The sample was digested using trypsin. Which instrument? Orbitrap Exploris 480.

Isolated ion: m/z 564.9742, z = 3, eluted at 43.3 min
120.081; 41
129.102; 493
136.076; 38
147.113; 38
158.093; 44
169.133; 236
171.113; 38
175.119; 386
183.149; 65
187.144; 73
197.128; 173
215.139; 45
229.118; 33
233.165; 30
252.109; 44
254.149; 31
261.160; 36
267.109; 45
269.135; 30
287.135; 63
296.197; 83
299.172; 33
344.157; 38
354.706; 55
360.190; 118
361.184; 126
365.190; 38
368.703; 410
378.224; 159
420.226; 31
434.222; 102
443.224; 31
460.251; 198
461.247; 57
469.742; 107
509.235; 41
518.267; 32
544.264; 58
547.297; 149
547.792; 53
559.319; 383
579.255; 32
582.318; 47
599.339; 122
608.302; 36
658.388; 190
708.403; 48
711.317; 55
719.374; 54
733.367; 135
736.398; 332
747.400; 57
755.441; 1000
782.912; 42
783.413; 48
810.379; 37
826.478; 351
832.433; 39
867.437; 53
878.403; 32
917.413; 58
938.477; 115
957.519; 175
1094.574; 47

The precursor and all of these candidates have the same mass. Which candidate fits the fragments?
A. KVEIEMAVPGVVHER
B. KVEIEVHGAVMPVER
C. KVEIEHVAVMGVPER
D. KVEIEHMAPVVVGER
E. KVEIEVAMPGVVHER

The answer is D. Looking at matched b and y ions, we get 6 for A, 6 for B, 9 for C, 20 for D and 6 for E.

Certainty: near certain
Assigned peaks: 175.119 -> y1 +R; 361.184 -> y3 +GE; 460.251 -> y4 +V; 559.319 -> y5 +V; 658.388 -> y6 +V; 755.441 -> y7 +P; 378.224 -> y7²⁺; 826.478 -> y8 +A; 957.519 -> y9 +M; 1094.574 -> y10 +H; 547.792 -> y10²⁺; 782.912 -> y14²⁺; 599.339 -> b5; 736.398 -> b6 +H; 368.703 -> b6²⁺; 867.437 -> b7 +M; 434.222 -> b7²⁺; 938.477 -> b8 +A; 469.742 -> b8²⁺; 518.267 -> b9²⁺ +P; 158.093 -> y1-NH3; 287.135 -> y2-NH3; 344.157 -> y3-NH3; 443.224 -> y4-NH3; 582.318 -> b5-NH3; 719.374 -> b6-NH3; 360.190 -> b6-NH3²⁺; 708.403 -> a6; 169.133 -> PV-CO internal; 197.128 -> PV internal; 229.118 -> VE internal; 267.109 -> EH internal; 296.197 -> PVV internal; 509.235 -> EIEH internal; 783.413 -> y14²⁺+i